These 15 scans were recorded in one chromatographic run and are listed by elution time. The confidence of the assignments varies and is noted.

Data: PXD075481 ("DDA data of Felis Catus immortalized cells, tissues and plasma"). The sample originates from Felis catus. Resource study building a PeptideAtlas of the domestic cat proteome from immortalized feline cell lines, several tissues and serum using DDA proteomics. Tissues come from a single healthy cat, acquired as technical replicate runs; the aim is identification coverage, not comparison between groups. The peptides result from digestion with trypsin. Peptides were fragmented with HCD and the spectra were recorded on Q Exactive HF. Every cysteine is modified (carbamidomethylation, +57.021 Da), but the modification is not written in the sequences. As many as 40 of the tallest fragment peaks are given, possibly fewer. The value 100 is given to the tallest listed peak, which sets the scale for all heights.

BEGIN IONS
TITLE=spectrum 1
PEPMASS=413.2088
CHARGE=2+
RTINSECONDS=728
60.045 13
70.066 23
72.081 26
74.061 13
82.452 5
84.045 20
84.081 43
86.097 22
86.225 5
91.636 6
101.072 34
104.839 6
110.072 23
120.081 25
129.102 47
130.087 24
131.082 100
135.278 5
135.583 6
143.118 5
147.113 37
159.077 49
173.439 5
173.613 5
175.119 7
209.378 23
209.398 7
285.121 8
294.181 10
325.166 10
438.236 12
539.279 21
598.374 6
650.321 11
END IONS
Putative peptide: SAQTGSFK 90%
Molecular formula: C35H56N10O13
Monoisotopic mass: 824.4028 Da
Precursor error: +0.3 ppm
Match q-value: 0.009
Observed mass: 824.403 Da
Peak labels: 131.082 -> a2, 159.077 -> b2, 129.102 -> y1-H2O, 84.081 -> imm(K-NH3), 147.113 -> y1, 101.072 -> imm(Q), 120.081 -> imm(F), 130.087 -> y1-NH3, 539.279 -> y5, 84.045 -> imm(Q-NH3), 60.045 -> a1, 74.061 -> imm(T), 438.236 -> y4, 650.321 -> y6-NH3, 294.181 -> y2, 325.166 -> y6-H2O²⁺

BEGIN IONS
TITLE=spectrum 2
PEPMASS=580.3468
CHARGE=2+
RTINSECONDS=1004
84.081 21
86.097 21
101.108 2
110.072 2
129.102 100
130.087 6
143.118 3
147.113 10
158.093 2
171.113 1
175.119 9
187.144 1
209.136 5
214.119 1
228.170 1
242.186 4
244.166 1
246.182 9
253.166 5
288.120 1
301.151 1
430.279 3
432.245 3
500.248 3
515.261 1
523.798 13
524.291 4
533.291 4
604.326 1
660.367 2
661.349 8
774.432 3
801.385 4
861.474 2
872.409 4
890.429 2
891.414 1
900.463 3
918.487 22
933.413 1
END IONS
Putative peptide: IKGSLGATGEVK 99%
Molecular formula: C50H90N14O17
Monoisotopic mass: 1158.6608 Da
Precursor error: +15.7 ppm
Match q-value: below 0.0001
Observed mass: 1158.679 Da
Peak labels: 129.102 -> y1-H2O, 918.487 -> y10, 84.081 -> imm(K-NH3), 86.097 -> imm(L/I), 523.798 -> y11²⁺, 147.113 -> y1, 246.182 -> y2, 661.349 -> y7, 130.087 -> y1-NH3, 242.186 -> b2, 533.291 -> y5, 774.432 -> y8, 432.245 -> y4, 900.463 -> y10-H2O, 101.108 -> imm(K), 861.474 -> y9, 228.170 -> y2-H2O, 604.326 -> y6, 288.120 -> int(TGE)
Apparently also in the isolation window: LRDDTEAAIR, charge 2, m/z 580.31; its peaks: 175.119 -> y1, 430.279 -> y4, 500.248 -> b4, 660.367 -> y6, 872.409 -> b8

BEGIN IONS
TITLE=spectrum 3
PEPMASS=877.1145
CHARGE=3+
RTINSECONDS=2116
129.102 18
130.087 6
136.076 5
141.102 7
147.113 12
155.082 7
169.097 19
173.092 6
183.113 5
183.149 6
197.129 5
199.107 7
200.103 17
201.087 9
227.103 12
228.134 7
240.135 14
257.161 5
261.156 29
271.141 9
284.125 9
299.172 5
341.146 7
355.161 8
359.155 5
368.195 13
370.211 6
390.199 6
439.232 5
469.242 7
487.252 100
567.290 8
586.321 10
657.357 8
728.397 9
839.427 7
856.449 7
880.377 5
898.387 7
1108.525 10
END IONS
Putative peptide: AEGQGPEQTPLPAAQAQVQAAVPEGGK 90%
Molecular formula: C112H181N33O40
Monoisotopic mass: 2628.3144 Da
Precursor error: +2.8 ppm
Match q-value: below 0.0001
Observed mass: 2628.322 Da
Peak labels: 487.252 -> y5, 261.156 -> y3, 169.097 -> int(PA), 129.102 -> y1-H2O, 200.103 -> int(AQ), 240.135 -> int(PAA), 368.195 -> int(PAAQ), 147.113 -> y1, 227.103 -> int(PE), 586.321 -> y6, 1108.525 -> b11, 271.141 -> int(AAQ), 284.125 -> int(GPE), 728.397 -> y8, 201.087 -> b2, 657.357 -> y7, 567.290 -> int(PAAQAQ), 355.161 -> int(PEQ), 228.134 -> int(QV), 469.242 -> y5-H2O, 141.102 -> int(PA-CO), 155.082 -> int(GP), 341.146 -> int(PEGG), 839.427 -> y9-NH3, 199.107 -> int(TP), 856.449 -> y9, 898.387 -> b9, 173.092 -> a2, 130.087 -> y1-NH3, 390.199 -> y4, 370.211 -> int(VQAA), 359.155 -> int(EQT), 880.377 -> b9-H2O, 197.129 -> int(VP), 439.232 -> int(PAAQA), 299.172 -> int(AQV)

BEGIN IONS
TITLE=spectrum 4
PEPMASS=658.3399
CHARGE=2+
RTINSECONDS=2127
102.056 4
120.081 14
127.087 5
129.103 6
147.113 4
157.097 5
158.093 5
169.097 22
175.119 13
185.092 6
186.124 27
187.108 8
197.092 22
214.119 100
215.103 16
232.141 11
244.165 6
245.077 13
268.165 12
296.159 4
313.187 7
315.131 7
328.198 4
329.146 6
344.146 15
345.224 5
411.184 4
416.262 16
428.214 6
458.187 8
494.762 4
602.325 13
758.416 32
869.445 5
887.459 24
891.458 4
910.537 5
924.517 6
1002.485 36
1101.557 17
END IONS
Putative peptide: VNVDEVGGEALGR isolated at M+1 90%
Molecular formula: C54H91N17O21
Monoisotopic mass: 1313.6575 Da
Observed mass: 1314.665 Da (M+1 peak)
Peak labels: 214.119 -> b2, 1002.485 -> y10, 758.416 -> y8, 186.124 -> a2, 887.459 -> y9, 197.092 -> b2-NH3, 1101.557 -> y11, 215.103 -> int(VD), 416.262 -> y4, 344.146 -> int(VDE), 245.077 -> int(DE), 175.119 -> y1, 602.325 -> y6, 232.141 -> y2, 187.108 -> int(VD-CO), 458.187 -> int(NVDE), 315.131 -> int(GGEA), 313.187 -> b3, 329.146 -> int(NVD), 129.103 -> int(VG-CO), 428.214 -> b4, 345.224 -> y3, 869.445 -> y9-H2O, 158.093 -> y1-NH3, 157.097 -> int(VG), 296.159 -> b3-NH3, 328.198 -> y3-NH3, 411.184 -> b4-NH3, 102.056 -> imm(E)

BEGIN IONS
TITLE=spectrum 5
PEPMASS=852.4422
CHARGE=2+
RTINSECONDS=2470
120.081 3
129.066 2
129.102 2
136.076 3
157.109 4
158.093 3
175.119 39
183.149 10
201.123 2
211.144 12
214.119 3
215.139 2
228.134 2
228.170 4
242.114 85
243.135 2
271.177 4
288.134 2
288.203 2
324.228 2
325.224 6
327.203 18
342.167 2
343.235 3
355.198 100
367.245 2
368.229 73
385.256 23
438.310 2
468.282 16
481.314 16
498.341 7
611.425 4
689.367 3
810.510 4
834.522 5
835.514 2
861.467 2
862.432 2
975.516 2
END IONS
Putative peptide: TWQAQDLATPQAFAR 55% / KQSESVEERVEQVR isolated at M+1 15% / something unlisted 30%
More than one sequence is compatible with the scan.
Observed mass: 1702.870 Da
Peak labels, taking the likeliest candidate: 175.119 -> y1, 157.109 -> y1-H2O, 120.081 -> imm(F), 689.367 -> y6, 158.093 -> y1-NH3, 861.467 -> y8, 288.134 -> b2

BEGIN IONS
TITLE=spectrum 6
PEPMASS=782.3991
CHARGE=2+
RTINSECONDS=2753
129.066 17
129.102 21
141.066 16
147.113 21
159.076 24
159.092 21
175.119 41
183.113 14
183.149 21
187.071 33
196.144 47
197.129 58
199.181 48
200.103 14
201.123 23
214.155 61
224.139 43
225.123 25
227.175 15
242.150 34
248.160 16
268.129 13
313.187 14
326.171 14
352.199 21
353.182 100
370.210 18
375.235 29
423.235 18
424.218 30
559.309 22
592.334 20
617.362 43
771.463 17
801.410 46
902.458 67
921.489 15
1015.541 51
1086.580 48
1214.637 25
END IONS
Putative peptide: TGSDADLVVFPDSLK 60% / something unlisted 40%
Observed mass: 1562.784 Da
Peak labels: 159.076 -> b2, 559.309 -> y5, 129.102 -> y1-H2O, 147.113 -> y1, 141.066 -> b2-H2O

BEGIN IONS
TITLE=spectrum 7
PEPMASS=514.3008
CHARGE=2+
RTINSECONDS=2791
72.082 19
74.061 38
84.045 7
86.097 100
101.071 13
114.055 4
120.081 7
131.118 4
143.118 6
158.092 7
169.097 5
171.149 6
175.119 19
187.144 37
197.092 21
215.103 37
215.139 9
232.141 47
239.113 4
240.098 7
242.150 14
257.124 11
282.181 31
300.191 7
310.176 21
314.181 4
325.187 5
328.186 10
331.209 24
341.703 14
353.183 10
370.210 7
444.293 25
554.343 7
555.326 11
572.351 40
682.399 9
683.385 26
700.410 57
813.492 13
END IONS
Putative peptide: [Acetyl]-ATLQQLVGR 99%
Molecular formula: C44H78N14O14
Monoisotopic mass: 1026.5822 Da
Precursor error: +4.7 ppm
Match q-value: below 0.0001
Observed mass: 1026.587 Da
Peak labels: 86.097 -> imm(L/I), 700.410 -> y6, 232.141 -> y2, 572.351 -> y5, 74.061 -> imm(T), 187.144 -> int(TL-CO), 215.103 -> b2, 683.385 -> y6-NH3, 444.293 -> y4, 331.209 -> y3, 197.092 -> b2-H2O, 310.176 -> b3-H2O, 175.119 -> y1, 72.082 -> imm(V), 242.150 -> int(LQ), 101.071 -> imm(Q), 813.492 -> y7, 257.124 -> int(QQ), 555.326 -> y5-NH3, 328.186 -> b3, 215.139 -> int(TL), 158.092 -> y1-NH3, 84.045 -> imm(Q-NH3), 300.191 -> a3, 370.210 -> int(LQQ), 314.181 -> y3-NH3, 114.055 -> b1

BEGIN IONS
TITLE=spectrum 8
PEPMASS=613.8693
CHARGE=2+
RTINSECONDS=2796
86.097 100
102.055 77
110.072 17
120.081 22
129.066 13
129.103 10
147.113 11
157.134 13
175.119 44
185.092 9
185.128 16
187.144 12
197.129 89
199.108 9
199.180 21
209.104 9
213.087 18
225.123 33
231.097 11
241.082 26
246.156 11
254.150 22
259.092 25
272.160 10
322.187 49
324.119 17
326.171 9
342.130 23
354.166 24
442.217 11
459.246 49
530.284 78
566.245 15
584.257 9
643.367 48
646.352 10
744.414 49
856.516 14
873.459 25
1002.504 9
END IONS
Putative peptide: IASVPALTDLVK 90%
Molecular formula: C56H99N13O17
Monoisotopic mass: 1225.7282 Da
Precursor error: -3.4 ppm
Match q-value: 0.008
Observed mass: 1225.724 Da
Peak labels: 86.097 -> imm(L/I), 254.150 -> b3-H2O, 185.128 -> b2, 856.516 -> y8, 157.134 -> a2, 147.113 -> y1, 272.160 -> b3, 129.103 -> y1-H2O

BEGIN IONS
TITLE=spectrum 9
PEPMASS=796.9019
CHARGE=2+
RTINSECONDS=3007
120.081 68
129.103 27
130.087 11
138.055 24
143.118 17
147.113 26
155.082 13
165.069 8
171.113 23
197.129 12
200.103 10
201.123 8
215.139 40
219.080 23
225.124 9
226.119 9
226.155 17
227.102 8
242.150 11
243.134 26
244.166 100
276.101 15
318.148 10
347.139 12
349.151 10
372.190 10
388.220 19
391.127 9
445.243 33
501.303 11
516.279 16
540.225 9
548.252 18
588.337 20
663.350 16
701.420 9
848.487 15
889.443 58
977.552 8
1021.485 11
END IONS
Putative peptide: ELFSNLPEFAGPSGK 99%
Molecular formula: C73H109N17O23
Monoisotopic mass: 1591.7882 Da
Precursor error: +0.6 ppm
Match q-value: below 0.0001
Observed mass: 1591.789 Da
Peak labels: 120.081 -> imm(F), 889.443 -> y9, 215.139 -> a2, 445.243 -> y5, 129.103 -> y1-H2O, 243.134 -> b2, 147.113 -> y1, 388.220 -> y4, 516.279 -> y6, 663.350 -> y7, 155.082 -> int(GP), 130.087 -> y1-NH3, 349.151 -> int(FSN), 372.190 -> b3-H2O, 226.119 -> int(AGP), 225.124 -> b2-H2O, 227.102 -> int(PE)

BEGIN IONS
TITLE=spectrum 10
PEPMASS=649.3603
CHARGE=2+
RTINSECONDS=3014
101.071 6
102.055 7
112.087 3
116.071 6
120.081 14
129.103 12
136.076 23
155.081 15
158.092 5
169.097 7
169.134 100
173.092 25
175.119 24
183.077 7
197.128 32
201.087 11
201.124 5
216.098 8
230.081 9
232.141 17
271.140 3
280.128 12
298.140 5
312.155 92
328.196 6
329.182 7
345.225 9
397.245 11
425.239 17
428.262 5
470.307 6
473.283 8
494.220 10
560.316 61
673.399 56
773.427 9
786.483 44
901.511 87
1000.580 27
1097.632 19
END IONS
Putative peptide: EAPVDLLSQIGR 99%
Molecular formula: C56H96N16O19
Monoisotopic mass: 1296.7038 Da
Precursor error: +1.8 ppm
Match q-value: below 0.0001
Observed mass: 1296.706 Da
Peak labels: 169.134 -> int(PV-CO), 312.155 -> int(PVD), 901.511 -> y8, 560.316 -> y5, 673.399 -> y6, 786.483 -> y7, 197.128 -> int(PV), 1000.580 -> y9, 173.092 -> a2, 175.119 -> y1, 1097.632 -> y10, 425.239 -> int(PVDL), 232.141 -> y2, 280.128 -> b3-H2O, 201.087 -> b2, 494.220 -> b5-H2O, 345.225 -> y3, 473.283 -> y4, 216.098 -> int(SQ), 102.055 -> a1, 183.077 -> b2-H2O, 169.097 -> int(AP), 329.182 -> int(LSQ), 328.196 -> y3-NH3, 101.071 -> imm(Q), 201.124 -> int(LS), 298.140 -> b3, 158.092 -> y1-NH3, 112.087 -> imm(R-NH3)

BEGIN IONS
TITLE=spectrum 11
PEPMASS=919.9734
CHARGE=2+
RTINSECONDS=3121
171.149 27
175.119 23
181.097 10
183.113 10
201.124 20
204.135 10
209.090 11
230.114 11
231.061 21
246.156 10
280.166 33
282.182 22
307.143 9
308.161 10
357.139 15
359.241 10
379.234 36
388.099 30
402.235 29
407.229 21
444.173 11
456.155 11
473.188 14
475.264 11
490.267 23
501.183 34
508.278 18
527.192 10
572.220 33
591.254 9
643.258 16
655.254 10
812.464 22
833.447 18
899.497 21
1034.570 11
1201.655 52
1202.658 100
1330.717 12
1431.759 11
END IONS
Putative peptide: [Acetyl]-M[Oxidation]EHAFTPLEPLLPTGK 60% / EGRPGVVPEAAGAGMRER 5% / something unlisted 35%
More than one sequence is compatible with the scan.
Observed mass: 1837.932 Da
Peak labels, taking the likeliest candidate: 402.235 -> y4, 456.155 -> b3, 527.192 -> b4, 204.135 -> y2

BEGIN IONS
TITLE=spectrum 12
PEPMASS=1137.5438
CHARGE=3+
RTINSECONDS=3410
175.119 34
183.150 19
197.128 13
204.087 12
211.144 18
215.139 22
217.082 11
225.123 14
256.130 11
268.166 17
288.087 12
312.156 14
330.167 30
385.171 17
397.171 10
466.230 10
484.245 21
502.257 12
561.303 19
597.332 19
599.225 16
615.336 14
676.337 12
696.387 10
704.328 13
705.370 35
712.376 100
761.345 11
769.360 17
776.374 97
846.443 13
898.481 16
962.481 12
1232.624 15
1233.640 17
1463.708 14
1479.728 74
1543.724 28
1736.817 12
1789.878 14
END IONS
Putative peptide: ATLTDLVPGTEYGVGISAVM[Oxidation]NSQQSVPATM[Oxidation]NAR 60% / something unlisted 40%
Observed mass: 3409.610 Da
Peak labels: 712.376 -> y7-CH4SO, 776.374 -> y7, 175.119 -> y1, 330.167 -> int(LTD), 484.245 -> b5-H2O, 597.332 -> b6-H2O, 268.166 -> b3-H2O, 385.171 -> int(PGTE), 898.481 -> y9-CH4SO, 615.336 -> b6, 312.156 -> int(LTD-H2O), 962.481 -> y9, 502.257 -> b5, 1736.817 -> y16, 256.130 -> int(PGT), 696.387 -> b7-H2O

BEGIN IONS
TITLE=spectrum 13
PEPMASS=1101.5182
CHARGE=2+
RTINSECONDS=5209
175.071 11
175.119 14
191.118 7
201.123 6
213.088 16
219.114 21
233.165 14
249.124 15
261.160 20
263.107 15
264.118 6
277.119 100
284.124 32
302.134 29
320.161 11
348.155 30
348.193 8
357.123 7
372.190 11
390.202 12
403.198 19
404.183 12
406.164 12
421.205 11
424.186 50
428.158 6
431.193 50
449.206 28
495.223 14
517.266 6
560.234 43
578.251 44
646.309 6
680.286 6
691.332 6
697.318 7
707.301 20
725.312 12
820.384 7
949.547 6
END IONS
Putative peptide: CNVASSAACSSASSLGLGLAYR 60% / HGQTAAHLACEHRSPTCLR 5% / something unlisted 35%
More than one sequence is compatible with the scan.
Observed mass: 2201.022 Da
Peak labels, taking the likeliest candidate: 175.119 -> y1, 357.123 -> b3-NH3, 428.158 -> b4-NH3, 949.547 -> y9

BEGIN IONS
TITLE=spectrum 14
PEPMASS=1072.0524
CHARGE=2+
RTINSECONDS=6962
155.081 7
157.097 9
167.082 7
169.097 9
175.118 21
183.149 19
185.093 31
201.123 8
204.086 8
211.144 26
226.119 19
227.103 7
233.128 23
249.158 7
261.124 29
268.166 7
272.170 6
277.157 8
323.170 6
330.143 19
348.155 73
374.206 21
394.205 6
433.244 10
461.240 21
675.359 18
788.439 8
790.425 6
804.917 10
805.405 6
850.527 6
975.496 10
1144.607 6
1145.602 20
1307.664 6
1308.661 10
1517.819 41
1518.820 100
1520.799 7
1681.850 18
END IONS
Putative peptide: unidentified
Observed mass: 2142.090 Da

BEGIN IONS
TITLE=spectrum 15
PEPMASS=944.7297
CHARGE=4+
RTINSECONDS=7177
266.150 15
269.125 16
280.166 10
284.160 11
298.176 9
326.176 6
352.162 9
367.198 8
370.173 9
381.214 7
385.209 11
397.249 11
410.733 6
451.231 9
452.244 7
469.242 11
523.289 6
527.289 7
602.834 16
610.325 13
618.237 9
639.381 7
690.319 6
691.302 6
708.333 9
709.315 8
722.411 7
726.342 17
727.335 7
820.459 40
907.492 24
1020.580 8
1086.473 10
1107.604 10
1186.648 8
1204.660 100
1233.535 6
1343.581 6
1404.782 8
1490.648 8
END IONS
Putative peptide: EQPGNTVSTGQEDFPSVLLETAASLPSLSPLSAASFK 90%
Molecular formula: C166H263N41O59
Monoisotopic mass: 3774.8840 Da
Precursor error: +1.5 ppm
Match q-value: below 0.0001
Observed mass: 3774.890 Da
Peak labels: 1204.660 -> y12, 820.459 -> y8, 907.492 -> y9, 726.342 -> b7, 269.125 -> int(PGN), 602.834 -> y12²⁺, 266.150 -> int(PSV-H2O), 610.325 -> y6, 469.242 -> int(PGNTV), 284.160 -> int(PSV), 397.249 -> int(PSVL), 385.209 -> int(SLPS), 1107.604 -> y11, 280.166 -> int(SLP-H2O), 298.176 -> int(SLP), 370.173 -> int(PGNT), 708.333 -> b7-H2O, 1020.580 -> y10, 1490.648 -> b14, 709.315 -> b7-NH3, 1186.648 -> y12-H2O, 1404.782 -> y14, 381.214 -> y3, 523.289 -> y5, 1343.581 -> b13, 410.733 -> y8²⁺